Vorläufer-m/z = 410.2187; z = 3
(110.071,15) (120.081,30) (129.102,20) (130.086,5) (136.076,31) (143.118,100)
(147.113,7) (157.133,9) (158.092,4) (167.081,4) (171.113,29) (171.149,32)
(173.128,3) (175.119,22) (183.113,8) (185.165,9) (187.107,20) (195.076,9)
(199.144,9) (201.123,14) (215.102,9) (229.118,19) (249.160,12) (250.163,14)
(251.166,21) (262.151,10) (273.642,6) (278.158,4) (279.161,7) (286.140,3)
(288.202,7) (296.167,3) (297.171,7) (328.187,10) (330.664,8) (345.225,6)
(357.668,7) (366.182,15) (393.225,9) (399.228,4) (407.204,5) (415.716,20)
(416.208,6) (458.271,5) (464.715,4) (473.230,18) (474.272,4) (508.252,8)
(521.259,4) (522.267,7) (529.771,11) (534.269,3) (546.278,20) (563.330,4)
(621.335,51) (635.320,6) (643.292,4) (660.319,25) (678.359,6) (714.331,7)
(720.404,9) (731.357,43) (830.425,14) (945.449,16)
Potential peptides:
1. AVLDVANHFSR (confidence 99%)
Modifications: none
Monoisotopic mass: 1227.6360 Da
Mass error: -1.4 ppm
Explained intensity: 59%
Backbone bonds with an ion: 8 of 10
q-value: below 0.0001
Fragment matches:
(110.071,15)(immonium H) (120.081,30)(immonium F) (129.102,20)(?) (130.086,5)(?) (136.076,31)(?) (143.118,100)(a2)
(147.113,7)(?) (157.133,9)(?) (158.092,4)(y1-NH3) (167.081,4)(?) (171.113,29)(b2) (171.149,32)(?)
(173.128,3)(?) (175.119,22)(y1) (183.113,8)(?) (185.165,9)(?) (187.107,20)(int(DV-CO)) (195.076,9)(?)
(199.144,9)(?) (201.123,14)(int(LD-CO)) (215.102,9)(int(DV)) (229.118,19)(int(LD)) (249.160,12)(?) (250.163,14)(?)
(251.166,21)(?) (262.151,10)(y2) (273.642,6)(y4 2+) (278.158,4)(?) (279.161,7)(?) (286.140,3)(int(DVA))
(288.202,7)(?) (296.167,3)(?) (297.171,7)(?) (328.187,10)(int(VLD)) (330.664,8)(y5 2+) (345.225,6)(?)
(357.668,7)(y6-NH3 2+) (366.182,15)(y6 2+) (393.225,9)(?) (399.228,4)(?) (407.204,5)(y7-NH3 2+) (415.716,20)(y7 2+)
(416.208,6)(?) (458.271,5)(?) (464.715,4)(y8-NH3 2+) (473.230,18)(y8 2+) (474.272,4)(?) (508.252,8)(?)
(521.259,4)(y9-NH3 2+) (522.267,7)(?) (529.771,11)(y9 2+) (534.269,3)(?) (546.278,20)(y4) (563.330,4)(?)
(621.335,51)(?) (635.320,6)(?) (643.292,4)(y5-NH3) (660.319,25)(y5) (678.359,6)(?) (714.331,7)(y6-NH3)
(720.404,9)(?) (731.357,43)(y6) (830.425,14)(y7) (945.449,16)(y8)

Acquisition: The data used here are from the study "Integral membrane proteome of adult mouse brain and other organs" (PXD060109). Sample origin: Mus musculus. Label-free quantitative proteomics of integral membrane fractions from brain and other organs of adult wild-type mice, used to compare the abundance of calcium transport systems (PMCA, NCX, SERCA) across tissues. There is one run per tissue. Conditions of this sample: genotype: wild type; material: kidney; extract: integral membrane fraction (carbonate-extracted); time: adult. Digested with trypsin.